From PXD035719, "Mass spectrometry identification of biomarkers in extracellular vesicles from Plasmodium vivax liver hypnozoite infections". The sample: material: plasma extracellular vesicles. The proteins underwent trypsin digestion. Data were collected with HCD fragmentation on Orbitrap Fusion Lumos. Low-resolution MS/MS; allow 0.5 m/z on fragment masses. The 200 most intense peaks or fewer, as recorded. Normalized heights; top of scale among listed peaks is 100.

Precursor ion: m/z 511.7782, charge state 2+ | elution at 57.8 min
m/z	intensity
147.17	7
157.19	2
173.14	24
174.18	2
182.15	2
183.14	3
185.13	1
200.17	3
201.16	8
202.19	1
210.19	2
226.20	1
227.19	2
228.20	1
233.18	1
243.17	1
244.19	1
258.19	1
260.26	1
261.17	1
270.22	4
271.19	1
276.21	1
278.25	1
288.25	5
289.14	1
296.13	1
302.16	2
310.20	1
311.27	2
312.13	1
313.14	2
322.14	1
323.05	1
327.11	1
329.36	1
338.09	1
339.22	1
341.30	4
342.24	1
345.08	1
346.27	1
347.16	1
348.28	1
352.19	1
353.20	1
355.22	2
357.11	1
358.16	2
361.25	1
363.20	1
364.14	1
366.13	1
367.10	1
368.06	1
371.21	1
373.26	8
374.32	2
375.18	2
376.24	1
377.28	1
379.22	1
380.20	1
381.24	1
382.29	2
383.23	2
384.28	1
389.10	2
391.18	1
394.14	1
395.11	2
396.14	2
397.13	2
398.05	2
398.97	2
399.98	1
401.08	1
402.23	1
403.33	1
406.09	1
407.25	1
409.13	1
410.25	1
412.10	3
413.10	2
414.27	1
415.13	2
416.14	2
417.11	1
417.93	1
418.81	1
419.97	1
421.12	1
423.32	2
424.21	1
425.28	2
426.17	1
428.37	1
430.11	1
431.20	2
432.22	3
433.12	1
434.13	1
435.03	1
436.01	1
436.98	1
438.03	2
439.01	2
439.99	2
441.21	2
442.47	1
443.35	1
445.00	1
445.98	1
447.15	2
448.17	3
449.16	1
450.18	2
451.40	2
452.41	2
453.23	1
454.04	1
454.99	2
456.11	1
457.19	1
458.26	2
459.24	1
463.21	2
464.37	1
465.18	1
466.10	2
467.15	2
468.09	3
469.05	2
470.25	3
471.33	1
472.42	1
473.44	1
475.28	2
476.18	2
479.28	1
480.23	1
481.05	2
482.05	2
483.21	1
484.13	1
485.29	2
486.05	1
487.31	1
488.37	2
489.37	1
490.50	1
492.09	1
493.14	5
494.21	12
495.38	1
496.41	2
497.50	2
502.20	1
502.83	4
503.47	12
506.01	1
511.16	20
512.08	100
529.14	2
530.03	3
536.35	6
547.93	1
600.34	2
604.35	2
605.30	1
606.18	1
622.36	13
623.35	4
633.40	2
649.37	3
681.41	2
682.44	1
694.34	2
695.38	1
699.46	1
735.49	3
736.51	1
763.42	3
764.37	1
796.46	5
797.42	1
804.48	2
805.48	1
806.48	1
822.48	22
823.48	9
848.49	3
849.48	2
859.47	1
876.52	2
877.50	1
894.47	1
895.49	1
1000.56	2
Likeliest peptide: SLSIPENLK with a sodium ion in place of a proton (+21.982 Da) (unlocalised) 90%
Precursor neutral mass: 1021.542 Da
Peak assignments:
y(1)+	147.17
a(2)+	173.14
b(2)-H2O+	183.14
b(2)+	201.16
b(3)-H2O+	270.22
b(3)+	288.25
y(3)+	374.32
b(4)-H2O+	383.23
prec-H2O++	502.83
y(5)+	622.36
y(5)+ isotope	623.35
b(6)+	649.37
y(6)+	735.49
y(6)+ isotope	736.51
b(7)+	763.42
b(7)+ isotope	764.37
y(7)+	822.48
y(7)+ isotope	823.48
a(8)+	848.49
b(8)-NH3+	859.47
b(8)+	876.52
b(8)+ isotope	877.50